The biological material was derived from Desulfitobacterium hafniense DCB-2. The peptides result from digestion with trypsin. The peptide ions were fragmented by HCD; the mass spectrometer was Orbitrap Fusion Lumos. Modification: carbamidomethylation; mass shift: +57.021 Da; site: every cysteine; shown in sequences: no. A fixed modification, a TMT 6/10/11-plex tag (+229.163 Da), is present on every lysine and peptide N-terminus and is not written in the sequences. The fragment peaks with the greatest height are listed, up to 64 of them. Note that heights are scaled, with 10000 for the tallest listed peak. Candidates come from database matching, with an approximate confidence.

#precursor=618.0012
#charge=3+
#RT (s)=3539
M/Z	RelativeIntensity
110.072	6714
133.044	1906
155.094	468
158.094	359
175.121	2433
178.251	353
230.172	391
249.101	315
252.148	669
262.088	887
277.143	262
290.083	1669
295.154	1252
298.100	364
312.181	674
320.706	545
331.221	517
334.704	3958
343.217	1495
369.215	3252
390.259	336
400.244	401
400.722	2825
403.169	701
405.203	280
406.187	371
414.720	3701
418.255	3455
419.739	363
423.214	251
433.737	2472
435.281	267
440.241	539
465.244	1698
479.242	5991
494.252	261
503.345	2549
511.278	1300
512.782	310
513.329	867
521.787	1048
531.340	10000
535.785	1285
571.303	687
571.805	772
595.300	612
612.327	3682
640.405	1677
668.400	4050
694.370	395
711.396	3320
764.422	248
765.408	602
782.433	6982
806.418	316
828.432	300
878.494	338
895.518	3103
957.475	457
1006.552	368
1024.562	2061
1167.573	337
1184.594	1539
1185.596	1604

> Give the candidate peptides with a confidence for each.
TSLHCEIAVTAQHR (0.99)

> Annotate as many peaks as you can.
imm. H = 110.072; imm. C(cam) = 133.044; y1-NH3 = 158.094; y1 = 175.121; whole tag = 230.172; internal-CE-CO = 262.088; internal-CE = 290.083; y2-NH3 = 295.154; internal-HC = 298.100; y2 = 312.181; b1 = 331.221; b4^2 = 334.704; a2 = 390.259; b2-H2O = 400.244; internal-CEI = 403.169; b5^2 = 414.720; b2 = 418.255; y3-NH3 = 423.214; y3 = 440.241; b6^2 = 479.242; y4-NH3 = 494.252; a3 = 503.345; y4 = 511.278; y9^2 = 512.782; b3-H2O = 513.329; b3 = 531.340; b7^2 = 535.785; b8^2 = 571.303; b8^2 iso1 = 571.805; y5-NH3 = 595.300; y5 = 612.327; a4 = 640.405; b4 = 668.400; y6-NH3 = 694.370; y6 = 711.396; y7-H2O = 764.422; y7-NH3 = 765.408; y7 = 782.433; b5 = 828.432; y8-NH3 = 878.494; y8 = 895.518; b6 = 957.475; y9-H2O = 1006.552; y9 = 1024.562; y10-NH3 = 1167.573; y10 = 1184.594; y10 iso1 = 1185.596

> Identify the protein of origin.
UDP-N-acetylglucosamine 2-epimerase (non-hydrolyzing) (Dhaf_4822, B8FZ65), residues 29 to 42.

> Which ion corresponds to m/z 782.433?
At m/z 782.433: y7, corresponding to the last 7 residues (AVTAQHR), charge 1+.

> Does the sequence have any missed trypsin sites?
None present.

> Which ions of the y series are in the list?
y1, y2, y3, y4, y5, y6, y7, y8, y9 and y10.